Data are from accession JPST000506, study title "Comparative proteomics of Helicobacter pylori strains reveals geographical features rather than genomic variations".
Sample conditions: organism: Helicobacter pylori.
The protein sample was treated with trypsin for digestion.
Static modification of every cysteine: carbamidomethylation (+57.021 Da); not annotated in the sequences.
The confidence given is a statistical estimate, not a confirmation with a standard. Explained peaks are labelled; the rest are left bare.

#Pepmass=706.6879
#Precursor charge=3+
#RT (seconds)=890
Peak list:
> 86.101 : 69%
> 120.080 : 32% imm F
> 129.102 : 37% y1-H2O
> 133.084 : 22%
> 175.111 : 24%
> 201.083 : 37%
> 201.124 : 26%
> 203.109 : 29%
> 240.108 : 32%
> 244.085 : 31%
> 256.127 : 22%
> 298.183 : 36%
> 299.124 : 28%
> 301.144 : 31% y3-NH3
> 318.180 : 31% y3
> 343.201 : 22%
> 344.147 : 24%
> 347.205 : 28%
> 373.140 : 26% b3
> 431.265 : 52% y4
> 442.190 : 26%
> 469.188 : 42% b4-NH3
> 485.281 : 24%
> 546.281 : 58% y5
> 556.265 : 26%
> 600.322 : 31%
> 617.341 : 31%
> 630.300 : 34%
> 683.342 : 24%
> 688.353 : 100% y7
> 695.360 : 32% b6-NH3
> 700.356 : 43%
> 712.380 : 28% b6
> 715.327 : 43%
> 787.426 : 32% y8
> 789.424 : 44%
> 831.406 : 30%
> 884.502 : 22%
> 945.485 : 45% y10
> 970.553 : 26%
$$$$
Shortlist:
1. QDELLLEAFNSAVAAN(deam)IGNK (prob. 90%)
Modifications: deamidation on N16; Molecular formula: C92H148N24O33; Calculated monoisotopic mass: 2117.0641 Da; Mass error: -10.5 ppm; Explained intensity: 39%; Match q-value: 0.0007; Precursor neutral mass: 2117.042 Da; Order taken from the database: Q1-E3, E7-N10, S11-A12, G18-K20